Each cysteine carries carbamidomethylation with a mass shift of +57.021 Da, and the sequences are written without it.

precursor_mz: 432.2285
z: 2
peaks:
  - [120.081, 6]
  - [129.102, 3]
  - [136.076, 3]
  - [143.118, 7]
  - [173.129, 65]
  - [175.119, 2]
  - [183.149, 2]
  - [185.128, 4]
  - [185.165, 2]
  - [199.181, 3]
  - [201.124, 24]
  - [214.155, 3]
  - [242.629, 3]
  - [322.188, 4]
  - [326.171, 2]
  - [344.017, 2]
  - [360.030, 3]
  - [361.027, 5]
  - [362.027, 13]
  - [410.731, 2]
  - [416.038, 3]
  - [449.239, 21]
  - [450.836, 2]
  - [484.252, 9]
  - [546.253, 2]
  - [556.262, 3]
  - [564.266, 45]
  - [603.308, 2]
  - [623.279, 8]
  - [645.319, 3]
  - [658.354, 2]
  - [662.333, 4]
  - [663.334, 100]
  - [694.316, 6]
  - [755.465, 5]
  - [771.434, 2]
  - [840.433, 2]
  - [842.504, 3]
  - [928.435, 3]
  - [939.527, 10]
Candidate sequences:
1. SLVDTYR(+10.01) (very strong)
Modifications: a heavy SILAC label on R7
Elemental formula: C31[13C]6H60N6[15N]4O13
Monoisotopic mass: 862.4424 Da
Precursor mass error: +0.1 ppm
Matched intensity: 67%
Bonds covered: 4 of 6
Precursor neutral mass: 862.442 Da
Matched peaks: 136.076 (Imm-Y), 173.129 (a(2)), 185.128 (y(1)), 201.124 (b(2)), 449.239 (y(3)), 546.253 (y(4)-H2O), 564.266 (y(4)), 645.319 (y(5)-H2O), 663.334 (y(5))

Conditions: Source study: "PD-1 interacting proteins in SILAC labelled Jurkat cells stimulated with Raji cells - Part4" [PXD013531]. This sample is of Homo sapiens origin. Experimental condition: strain: Jurkat T cells with heavy-labelled Raji B cells; material: PD-1-OST affinity-purified complexes from cell lysate; extract: Strep-Tactin affinity purification. enzyme=trypsin. Source instrument: Orbitrap Fusion Lumos. Processing: isotope clusters collapsed and converted to charge 1; other peaks left as measured.